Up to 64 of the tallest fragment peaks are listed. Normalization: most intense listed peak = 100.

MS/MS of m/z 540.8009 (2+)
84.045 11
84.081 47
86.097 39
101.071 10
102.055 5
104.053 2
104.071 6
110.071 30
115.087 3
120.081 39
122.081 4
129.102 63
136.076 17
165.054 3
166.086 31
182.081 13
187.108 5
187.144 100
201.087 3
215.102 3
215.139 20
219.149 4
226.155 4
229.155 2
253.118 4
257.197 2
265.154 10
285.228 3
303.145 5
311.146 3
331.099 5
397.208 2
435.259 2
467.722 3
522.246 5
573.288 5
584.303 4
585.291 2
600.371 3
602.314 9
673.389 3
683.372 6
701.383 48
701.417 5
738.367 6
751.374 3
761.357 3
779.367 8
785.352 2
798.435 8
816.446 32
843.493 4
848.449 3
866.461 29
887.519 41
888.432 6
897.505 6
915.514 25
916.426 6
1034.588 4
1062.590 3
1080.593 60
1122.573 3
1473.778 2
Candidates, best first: {"TIKKETDVF": "99%"}
Formula: C49H81N11O16 | Precursor mass error: +0.9 ppm | Explained intensity: 62% | Bond coverage: 6 of 8 | Protein: Replication factor C subunit 1 (RFC1, P35251) | Species: Homo sapiens
Interpreted peaks: 84.045 is imm(E-H2O), 84.081 is imm(K-NH3), 86.097 is imm(L/I), 102.055 is imm(E), 120.081 is imm(F), 166.086 is y1, 187.108 is internal-DV-CO, 187.144 is a2, 215.102 is internal-DV, 215.139 is b2, 257.197 is internal-KK, 265.154 is y2, 600.371 is b5, 701.417 is b6, 738.367 is y6, 798.435 is b7-H2O, 816.446 is b7, 848.449 is y7-H2O, 866.461 is y7, 887.519 is a8, 897.505 is b8-H2O, 915.514 is b8, 1080.593 is precursor

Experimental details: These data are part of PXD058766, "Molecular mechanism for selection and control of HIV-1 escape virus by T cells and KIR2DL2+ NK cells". The study's record names Homo sapiens and Human immunodeficiency virus 1. Conditions of this sample: strain: CD4.221-C*12:02; material: B lymphoblastoid cells; treatment: HIV-1 NL4-3 PolV472A infection; genotype: virus Pol V472A mutant; time: 3 days post infection; extract: HLA class I peptides (W6/32 immunoprecipitation); fraction: odd fraction pool. The peptides were measured without protease digestion. MS instrument: Q Exactive HF.